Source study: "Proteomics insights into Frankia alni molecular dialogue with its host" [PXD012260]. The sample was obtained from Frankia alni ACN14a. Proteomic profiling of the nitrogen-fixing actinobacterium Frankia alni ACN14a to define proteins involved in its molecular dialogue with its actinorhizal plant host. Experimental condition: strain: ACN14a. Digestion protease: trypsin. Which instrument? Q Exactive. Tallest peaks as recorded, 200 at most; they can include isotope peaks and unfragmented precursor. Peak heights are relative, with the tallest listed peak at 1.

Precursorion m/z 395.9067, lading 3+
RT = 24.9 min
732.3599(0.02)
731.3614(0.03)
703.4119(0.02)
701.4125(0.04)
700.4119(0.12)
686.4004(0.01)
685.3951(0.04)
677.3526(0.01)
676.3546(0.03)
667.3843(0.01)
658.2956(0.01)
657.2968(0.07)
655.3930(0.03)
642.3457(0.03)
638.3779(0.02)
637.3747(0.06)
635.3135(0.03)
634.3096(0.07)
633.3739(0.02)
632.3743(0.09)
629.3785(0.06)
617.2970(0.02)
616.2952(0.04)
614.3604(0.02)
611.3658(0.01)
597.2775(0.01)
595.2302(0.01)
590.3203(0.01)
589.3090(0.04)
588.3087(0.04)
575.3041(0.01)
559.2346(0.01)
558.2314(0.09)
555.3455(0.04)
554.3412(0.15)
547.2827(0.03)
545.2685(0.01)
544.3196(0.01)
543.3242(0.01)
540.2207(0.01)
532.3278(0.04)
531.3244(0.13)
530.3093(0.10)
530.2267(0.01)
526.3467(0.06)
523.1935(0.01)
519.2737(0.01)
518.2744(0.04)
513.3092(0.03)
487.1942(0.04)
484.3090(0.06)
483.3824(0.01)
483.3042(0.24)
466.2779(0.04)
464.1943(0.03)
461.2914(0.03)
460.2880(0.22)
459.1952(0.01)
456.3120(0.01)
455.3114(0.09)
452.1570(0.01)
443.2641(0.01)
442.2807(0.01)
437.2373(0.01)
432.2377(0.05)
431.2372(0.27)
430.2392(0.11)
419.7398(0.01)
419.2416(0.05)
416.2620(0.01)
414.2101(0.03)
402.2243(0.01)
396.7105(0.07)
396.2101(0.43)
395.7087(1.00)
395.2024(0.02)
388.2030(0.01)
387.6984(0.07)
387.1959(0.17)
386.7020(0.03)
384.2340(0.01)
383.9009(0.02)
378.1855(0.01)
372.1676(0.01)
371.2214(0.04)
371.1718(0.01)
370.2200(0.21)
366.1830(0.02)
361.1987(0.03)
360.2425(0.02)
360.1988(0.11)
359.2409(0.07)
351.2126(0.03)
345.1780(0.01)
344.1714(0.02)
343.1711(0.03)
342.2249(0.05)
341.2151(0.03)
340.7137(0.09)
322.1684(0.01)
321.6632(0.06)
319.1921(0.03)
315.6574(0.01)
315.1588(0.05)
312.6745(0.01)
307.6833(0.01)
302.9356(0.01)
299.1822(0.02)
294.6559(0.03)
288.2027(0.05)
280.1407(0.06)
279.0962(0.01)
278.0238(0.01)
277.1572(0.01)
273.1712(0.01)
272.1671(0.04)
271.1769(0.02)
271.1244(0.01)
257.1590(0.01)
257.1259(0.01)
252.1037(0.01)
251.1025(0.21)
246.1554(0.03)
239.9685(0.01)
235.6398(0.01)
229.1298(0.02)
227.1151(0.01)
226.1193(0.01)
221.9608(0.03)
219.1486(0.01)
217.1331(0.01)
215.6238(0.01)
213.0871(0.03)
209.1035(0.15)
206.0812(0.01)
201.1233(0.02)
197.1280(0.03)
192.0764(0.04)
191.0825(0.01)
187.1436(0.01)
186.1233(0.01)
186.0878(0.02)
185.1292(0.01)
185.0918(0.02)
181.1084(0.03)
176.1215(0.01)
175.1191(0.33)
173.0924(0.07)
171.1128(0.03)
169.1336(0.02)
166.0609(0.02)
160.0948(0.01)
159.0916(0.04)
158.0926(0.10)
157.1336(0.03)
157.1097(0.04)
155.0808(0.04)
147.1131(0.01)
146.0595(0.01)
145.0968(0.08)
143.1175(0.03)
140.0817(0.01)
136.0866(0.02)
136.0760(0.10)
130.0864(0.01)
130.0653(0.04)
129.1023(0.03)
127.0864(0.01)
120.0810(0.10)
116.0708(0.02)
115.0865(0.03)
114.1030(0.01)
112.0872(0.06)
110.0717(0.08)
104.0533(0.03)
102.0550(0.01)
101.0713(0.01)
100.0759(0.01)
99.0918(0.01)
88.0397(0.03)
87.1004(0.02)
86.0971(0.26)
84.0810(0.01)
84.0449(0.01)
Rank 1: RAAALATATALR
Estimated confidence: confident, 99%
Modifications: none
Chemical formula: C50H92N18O15
Intensity explained: 32%
Cleavages seen: 9 of 11
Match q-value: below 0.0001
From protein: Histidine--tRNA ligase (hisS, Q0RDU0)
Location: 365-376
Residues the ladder does not order: R1-A3
Peak annotations:
y1	175.1191
Imm-L/I	86.0971
b5	483.3042
y4	460.2880
b4	370.2200
b6	554.3412
y5	531.3244
y1-NH3	158.0926
a5	455.3114
y6	632.3743
y3	359.2409
a6	526.3467
Imm-R-NH3	112.0872
b5 13C	484.3090
b7-H2O	637.3747
a4	342.2249
y2	288.2027
y7-H2O	685.3951
y1-H2O	157.1097
y5 13C	532.3278
b6 13C	555.3455
b4 13C	371.2214
b5-NH3	466.2779
y4 13C	461.2914
b7-H2O++	319.1921
b7	655.3930
y5-H2O	513.3092
b3	299.1822
b7-H2O 13C	638.3779
y2-NH3	271.1769
y7	703.4119
y6-H2O	614.3604
Imm-L/I 13C	87.1004
y6 13C	633.3739
y3 13C	360.2425
y5-H2O++	257.1590
y1 13C	176.1215
y6-H2O++	307.6833
a5 13C	456.3120
y4-H2O	442.2807
y7-H2O 13C	686.4004
y4-NH3	443.2641
int. ATAT	345.1780